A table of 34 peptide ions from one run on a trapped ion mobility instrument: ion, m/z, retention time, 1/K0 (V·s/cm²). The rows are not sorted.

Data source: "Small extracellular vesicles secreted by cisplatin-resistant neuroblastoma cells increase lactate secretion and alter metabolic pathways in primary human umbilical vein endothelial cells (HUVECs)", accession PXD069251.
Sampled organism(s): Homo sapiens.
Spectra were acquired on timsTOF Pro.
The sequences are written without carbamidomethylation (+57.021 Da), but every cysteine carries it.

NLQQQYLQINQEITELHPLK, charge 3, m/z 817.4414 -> 1/K0 1.053, RT 45.1 min
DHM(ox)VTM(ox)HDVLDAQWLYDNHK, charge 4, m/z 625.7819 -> 1/K0 0.887, RT 30.5 min
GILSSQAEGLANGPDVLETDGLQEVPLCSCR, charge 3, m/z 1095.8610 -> 1/K0 1.100, RT 48.7 min
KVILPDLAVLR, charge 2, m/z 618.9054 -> 1/K0 0.946, RT 39.4 min
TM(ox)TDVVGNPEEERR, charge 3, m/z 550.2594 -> 1/K0 0.844, RT 12.7 min
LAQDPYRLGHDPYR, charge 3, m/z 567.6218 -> 1/K0 0.854, RT 18.7 min
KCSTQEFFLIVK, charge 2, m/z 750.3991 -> 1/K0 1.047, RT 35.1 min
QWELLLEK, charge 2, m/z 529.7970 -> 1/K0 0.886, RT 39.0 min
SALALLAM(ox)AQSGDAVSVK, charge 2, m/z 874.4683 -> 1/K0 1.155, RT 39.6 min
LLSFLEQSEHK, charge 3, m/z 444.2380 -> 1/K0 0.780, RT 29.0 min
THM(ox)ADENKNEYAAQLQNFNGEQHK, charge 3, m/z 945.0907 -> 1/K0 1.091, RT 17.8 min
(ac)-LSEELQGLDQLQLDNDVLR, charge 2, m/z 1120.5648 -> 1/K0 1.229, RT 52.9 min
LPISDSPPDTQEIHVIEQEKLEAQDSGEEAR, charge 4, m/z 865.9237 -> 1/K0 1.053, RT 34.5 min
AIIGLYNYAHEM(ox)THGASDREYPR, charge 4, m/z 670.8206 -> 1/K0 0.929, RT 24.8 min
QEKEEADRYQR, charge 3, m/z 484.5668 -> 1/K0 0.779, RT 8.5 min
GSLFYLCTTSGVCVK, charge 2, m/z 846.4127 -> 1/K0 1.122, RT 39.8 min
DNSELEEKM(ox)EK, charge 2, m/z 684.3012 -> 1/K0 0.962, RT 9.5 min
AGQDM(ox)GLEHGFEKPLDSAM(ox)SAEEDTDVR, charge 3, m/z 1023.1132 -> 1/K0 1.061, RT 28.9 min
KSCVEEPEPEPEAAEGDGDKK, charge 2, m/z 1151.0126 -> 1/K0 1.167, RT 12.2 min
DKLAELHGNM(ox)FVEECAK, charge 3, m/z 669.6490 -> 1/K0 0.880, RT 22.7 min
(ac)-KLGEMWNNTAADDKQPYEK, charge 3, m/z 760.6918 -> 1/K0 0.959, RT 20.6 min
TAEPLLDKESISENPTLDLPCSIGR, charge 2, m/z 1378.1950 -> 1/K0 1.401, RT 41.1 min
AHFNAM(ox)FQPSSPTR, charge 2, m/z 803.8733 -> 1/K0 1.012, RT 18.5 min
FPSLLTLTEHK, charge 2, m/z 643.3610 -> 1/K0 0.959, RT 38.3 min
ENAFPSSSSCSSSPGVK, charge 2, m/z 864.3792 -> 1/K0 1.043, RT 17.2 min
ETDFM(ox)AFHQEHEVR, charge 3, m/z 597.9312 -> 1/K0 0.858, RT 17.1 min
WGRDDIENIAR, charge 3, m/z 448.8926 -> 1/K0 0.754, RT 25.0 min
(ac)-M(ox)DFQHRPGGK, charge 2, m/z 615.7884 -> 1/K0 0.903, RT 10.3 min
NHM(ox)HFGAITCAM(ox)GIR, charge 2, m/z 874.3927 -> 1/K0 1.071, RT 17.0 min
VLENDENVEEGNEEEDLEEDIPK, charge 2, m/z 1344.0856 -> 1/K0 1.288, RT 36.2 min
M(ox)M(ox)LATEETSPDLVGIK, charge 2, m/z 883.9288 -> 1/K0 1.084, RT 31.5 min
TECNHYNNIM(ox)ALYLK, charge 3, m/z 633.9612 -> 1/K0 0.841, RT 27.8 min
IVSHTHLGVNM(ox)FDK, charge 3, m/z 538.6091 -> 1/K0 0.819, RT 16.6 min
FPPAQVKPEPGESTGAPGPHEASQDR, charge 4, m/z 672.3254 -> 1/K0 0.939, RT 18.0 min